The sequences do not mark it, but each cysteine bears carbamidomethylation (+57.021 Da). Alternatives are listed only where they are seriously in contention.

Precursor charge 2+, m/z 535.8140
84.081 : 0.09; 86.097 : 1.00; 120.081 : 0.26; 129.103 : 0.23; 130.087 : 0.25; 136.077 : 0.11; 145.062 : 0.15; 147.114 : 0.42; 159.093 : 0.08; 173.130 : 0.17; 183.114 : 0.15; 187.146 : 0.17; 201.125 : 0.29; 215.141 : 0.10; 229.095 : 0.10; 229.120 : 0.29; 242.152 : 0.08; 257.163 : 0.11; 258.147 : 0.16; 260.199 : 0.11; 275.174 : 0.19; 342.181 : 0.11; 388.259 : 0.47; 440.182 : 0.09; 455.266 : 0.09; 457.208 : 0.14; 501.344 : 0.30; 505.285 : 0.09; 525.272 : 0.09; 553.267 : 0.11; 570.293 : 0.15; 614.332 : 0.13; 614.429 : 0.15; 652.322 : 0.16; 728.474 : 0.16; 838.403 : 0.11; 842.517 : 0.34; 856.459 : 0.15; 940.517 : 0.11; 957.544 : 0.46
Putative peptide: LDNNLILQK
Estimated confidence: 99%
Alternative assignments: nothing close
Modifications: none | Explained intensity: 74% | Backbone bonds with an ion: 8 of 8 | Neutral mass: 1069.613 Da | Order not fixed by the main ion series: none
Fragment matches:
84.081 : 0.09 "immonium K-NH3"; 86.097 : 1.00 "immonium L/I"; 120.081 : 0.26 "?"; 129.103 : 0.23 "y1-H2O"; 130.087 : 0.25 "y1-NH3"; 136.077 : 0.11 "?"; 145.062 : 0.15 "?"; 147.114 : 0.42 "y1"; 159.093 : 0.08 "?"; 173.130 : 0.17 "?"; 183.114 : 0.15 "?"; 187.146 : 0.17 "?"; 201.125 : 0.29 "a2"; 215.141 : 0.10 "?"; 229.095 : 0.10 "int NN"; 229.120 : 0.29 "b2"; 242.152 : 0.08 "int LQ"; 257.163 : 0.11 "y2-H2O"; 258.147 : 0.16 "y2-NH3"; 260.199 : 0.11 "?"; 275.174 : 0.19 "y2"; 342.181 : 0.11 "int NNL"; 388.259 : 0.47 "y3"; 440.182 : 0.09 "b4-NH3"; 455.266 : 0.09 "int NNLI"; 457.208 : 0.14 "b4"; 501.344 : 0.30 "y4"; 505.285 : 0.09 "?"; 525.272 : 0.09 "?"; 553.267 : 0.11 "b5-NH3"; 570.293 : 0.15 "b5"; 614.332 : 0.13 "?"; 614.429 : 0.15 "y5"; 652.322 : 0.16 "?"; 728.474 : 0.16 "y6"; 838.403 : 0.11 "?"; 842.517 : 0.34 "y7"; 856.459 : 0.15 "?"; 940.517 : 0.11 "y8-NH3"; 957.544 : 0.46 "y8"

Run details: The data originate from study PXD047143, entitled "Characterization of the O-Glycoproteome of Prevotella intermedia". The origin of the sample is Prevotella intermedia ATCC 25611 = DSM 20706. Protease for the digest: trypsin. Mass spectrometer used: Orbitrap Fusion Lumos.